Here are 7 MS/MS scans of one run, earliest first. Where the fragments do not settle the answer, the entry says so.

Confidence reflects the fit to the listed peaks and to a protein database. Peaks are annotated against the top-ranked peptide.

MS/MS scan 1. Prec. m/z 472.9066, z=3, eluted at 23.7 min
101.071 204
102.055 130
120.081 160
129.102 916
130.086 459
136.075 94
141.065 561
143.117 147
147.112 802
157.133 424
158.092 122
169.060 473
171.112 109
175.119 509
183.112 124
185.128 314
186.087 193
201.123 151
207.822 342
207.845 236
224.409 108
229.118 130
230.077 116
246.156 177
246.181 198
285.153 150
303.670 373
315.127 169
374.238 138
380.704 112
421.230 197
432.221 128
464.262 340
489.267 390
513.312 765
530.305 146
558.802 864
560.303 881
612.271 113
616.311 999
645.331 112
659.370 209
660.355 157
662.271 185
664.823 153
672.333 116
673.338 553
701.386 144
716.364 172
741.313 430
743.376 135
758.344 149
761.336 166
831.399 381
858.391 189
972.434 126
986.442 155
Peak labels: y1+ (147.11), y2+ (246.18), y3+ (374.24), y4+ (489.27), y5+ (560.30), y6+ (659.37), y10++ (558.80), y11++ (616.31), y12++ (673.34), b2+ (186.09), b7+ (758.34), y1-H2O+ (129.10), y1-NH3+ (130.09), y12-NH3++ (664.82), b2-NH3+ (169.06), b6-NH3+ (612.27), b7-NH3+ (741.31), a2+ (158.09), internal-VA-CO (143.12), internal-VA (171.11), internal-EV-CO (201.12), internal-EV (229.12), internal-ND (230.08), internal-ADQ (315.13), Imm-Q (101.07), Imm-E (102.06)
Leading candidate: ANDTRAEVADQVK (firm)
Observed mass: 1415.698 Da

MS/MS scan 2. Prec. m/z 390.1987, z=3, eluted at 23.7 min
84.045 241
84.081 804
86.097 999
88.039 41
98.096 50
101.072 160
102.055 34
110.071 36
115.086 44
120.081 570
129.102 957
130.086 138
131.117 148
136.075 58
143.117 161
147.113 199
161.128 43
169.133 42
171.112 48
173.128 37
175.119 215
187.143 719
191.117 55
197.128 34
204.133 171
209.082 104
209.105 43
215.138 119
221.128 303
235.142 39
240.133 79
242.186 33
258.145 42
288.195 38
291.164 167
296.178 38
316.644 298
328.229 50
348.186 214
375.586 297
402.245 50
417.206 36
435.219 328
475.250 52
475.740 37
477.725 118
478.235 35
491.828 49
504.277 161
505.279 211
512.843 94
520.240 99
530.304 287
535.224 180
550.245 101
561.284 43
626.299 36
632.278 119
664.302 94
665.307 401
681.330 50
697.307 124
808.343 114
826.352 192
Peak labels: y1+ (147.11), y2+ (204.13), y3+ (291.16), y4+ (348.19), y5+ (435.22), y6+ (550.25), y7+ (697.31), y8+ (826.35), y9++ (477.73), b2+ (215.14), y1-H2O+ (129.10), y1-NH3+ (130.09), y5-H2O+ (417.21), y5-H2O++ (209.11), y8-H2O+ (808.34), b2-H2O+ (197.13), a2+ (187.14), internal-KE-H2O (240.13), internal-LK (242.19), internal-KE (258.15), internal-KEFD (520.24), Imm-E-H2O (84.05), Imm-K-NH3 (84.08), Imm-L/I (86.10), Imm-D (88.04), Imm-E (102.06), Imm-F (120.08)
Leading candidate: TLKEFDSGSGK (firm)
Observed mass: 1167.574 Da

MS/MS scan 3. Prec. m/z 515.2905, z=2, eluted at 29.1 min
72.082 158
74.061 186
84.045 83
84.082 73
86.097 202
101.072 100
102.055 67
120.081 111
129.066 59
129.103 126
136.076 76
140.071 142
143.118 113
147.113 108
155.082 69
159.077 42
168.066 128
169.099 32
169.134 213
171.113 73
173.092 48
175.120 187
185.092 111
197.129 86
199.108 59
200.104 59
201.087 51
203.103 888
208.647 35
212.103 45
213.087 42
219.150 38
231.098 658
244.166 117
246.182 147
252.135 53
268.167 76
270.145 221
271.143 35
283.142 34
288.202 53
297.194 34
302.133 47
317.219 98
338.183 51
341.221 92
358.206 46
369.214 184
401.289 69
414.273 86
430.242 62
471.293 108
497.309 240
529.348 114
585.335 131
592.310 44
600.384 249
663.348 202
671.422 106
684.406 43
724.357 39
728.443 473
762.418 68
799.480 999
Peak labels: y1+ (175.12), y2+ (288.20), y3+ (401.29), y4+ (529.35), y5+ (600.38), y6+ (671.42), y7+ (728.44), y8+ (799.48), b2+ (231.10), b3+ (302.13), b2-H2O+ (213.09), b8-H2O+ (724.36), a1+ (74.06), a2+ (203.10), internal-AG (129.07), internal-EA-CO (173.09), internal-AQ (200.10), internal-EA (201.09), internal-AAQ (271.14), Imm-E-H2O (84.05), Imm-L/I (86.10), Imm-Q (101.07), Imm-E (102.06)
Leading candidate: TEAGAAQLLR (firm)
Observed mass: 1028.566 Da

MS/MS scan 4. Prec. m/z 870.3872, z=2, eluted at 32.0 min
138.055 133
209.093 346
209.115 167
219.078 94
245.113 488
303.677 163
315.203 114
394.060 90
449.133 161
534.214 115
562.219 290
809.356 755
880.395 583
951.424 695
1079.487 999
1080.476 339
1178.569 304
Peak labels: y9+ (809.36), y10+ (880.40), y11+ (951.42), y12+ (1079.49), y13+ (1178.57), b2+ (219.08), b4+ (449.13), b5+ (562.22)
Leading candidate: AM[Oxidation]DDLVQAAGGGSTSGMR (good)
Observed mass: 1738.760 Da

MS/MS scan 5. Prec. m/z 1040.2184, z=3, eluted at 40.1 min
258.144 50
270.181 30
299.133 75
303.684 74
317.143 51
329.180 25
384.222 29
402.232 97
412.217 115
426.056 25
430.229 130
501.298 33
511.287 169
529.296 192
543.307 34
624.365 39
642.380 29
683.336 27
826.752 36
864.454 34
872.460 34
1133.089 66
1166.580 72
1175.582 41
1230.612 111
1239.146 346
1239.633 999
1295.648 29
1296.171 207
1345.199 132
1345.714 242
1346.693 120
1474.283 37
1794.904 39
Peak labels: y8+ (872.46), y17+ (1794.90), y22++ (1133.09), y24++ (1239.15), y26++ (1345.20), b4+ (317.14), b5+ (430.23), b6+ (529.30), b7+ (642.38), y24-NH3++ (1230.61), b4-H2O+ (299.13), b5-H2O+ (412.22), b6-H2O+ (511.29), b7-H2O+ (624.37), a5+ (402.23), a6+ (501.30), internal-EK (258.14), internal-GIV (270.18), internal-AEK (329.18)
Leading candidate: TASGIVIPDAAAEKPDQGEVLAIGPGKRDDK (tentative)
Observed mass: 3117.633 Da

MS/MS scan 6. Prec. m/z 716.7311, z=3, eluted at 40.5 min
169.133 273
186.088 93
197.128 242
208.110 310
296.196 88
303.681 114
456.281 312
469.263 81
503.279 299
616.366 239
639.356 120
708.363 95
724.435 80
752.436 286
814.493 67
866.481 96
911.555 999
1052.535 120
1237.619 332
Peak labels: y5+ (503.28), y6+ (616.37), y8+ (814.49), y9+ (911.56), y9++ (456.28), b7+ (639.36), b8+ (752.44), b9+ (866.48), b10++ (469.26), b11+ (1052.54), b13+ (1237.62), b15-H2O++ (708.36), internal-PV-CO (169.13), internal-NA (186.09), internal-PV (197.13), internal-PVV (296.20)
Leading candidate: GRPVGATLNADGQPVVLGGIEK (good)
Observed mass: 2147.171 Da

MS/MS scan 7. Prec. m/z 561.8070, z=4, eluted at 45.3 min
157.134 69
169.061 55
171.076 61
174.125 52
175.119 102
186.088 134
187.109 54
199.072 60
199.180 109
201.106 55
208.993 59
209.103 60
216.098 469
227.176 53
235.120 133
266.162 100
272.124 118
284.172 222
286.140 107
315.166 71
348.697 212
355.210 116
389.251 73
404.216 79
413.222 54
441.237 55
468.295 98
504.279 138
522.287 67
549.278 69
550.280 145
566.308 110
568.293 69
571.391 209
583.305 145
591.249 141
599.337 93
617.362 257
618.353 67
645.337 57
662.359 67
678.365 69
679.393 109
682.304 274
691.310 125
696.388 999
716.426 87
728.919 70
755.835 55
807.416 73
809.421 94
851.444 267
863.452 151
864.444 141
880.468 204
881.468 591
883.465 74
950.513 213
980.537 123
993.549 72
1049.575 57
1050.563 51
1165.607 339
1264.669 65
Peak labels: y2+ (284.17), y3+ (355.21), y4+ (468.30), y5+ (599.34), y6+ (696.39), y6++ (348.70), y8+ (881.47), y8++ (441.24), y9+ (980.54), b2+ (216.10), b3+ (315.17), b5+ (549.28), b6+ (662.36), b8+ (880.47), b9+ (993.55), b10+ (1050.56), b11+ (1165.61), b11++ (583.31), b12+ (1264.67), y2-H2O+ (266.16), y7-NH3+ (807.42), y7-NH3++ (404.22), y8-NH3+ (864.44), b2-NH3+ (199.07), b6-NH3+ (645.34), b8-NH3+ (863.45), internal-GQ (186.09), internal-AH (209.10), internal-PH (235.12), internal-GDV (272.12), internal-IGD (286.14), internal-PMLA (413.22), internal-PMLAH (550.28), internal-PHIFA (566.31), internal-PHIFAI (679.39)
Leading candidate: TNVPHIFAIGDVVGQPMLAHK (firm)
Observed mass: 2243.199 Da

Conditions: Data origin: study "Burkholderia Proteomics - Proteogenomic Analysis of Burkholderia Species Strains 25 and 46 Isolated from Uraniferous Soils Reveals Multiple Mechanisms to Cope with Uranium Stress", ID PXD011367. The sample was taken from Burkholderia sp. H5.7(2011). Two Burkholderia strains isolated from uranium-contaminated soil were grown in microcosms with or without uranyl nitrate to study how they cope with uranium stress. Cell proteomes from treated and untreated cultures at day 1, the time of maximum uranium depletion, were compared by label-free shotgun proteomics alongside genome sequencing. Recorded for this sample: strain: SRS-46; genome: SAMN08567954; material: cells; treatment: untreated (no uranium); dose: 0 µM uranium; time: 1 day; medium: 4 M medium with 0.04% yeast extract. The protein sample was treated with trypsin for digestion. The data come from Q Exactive.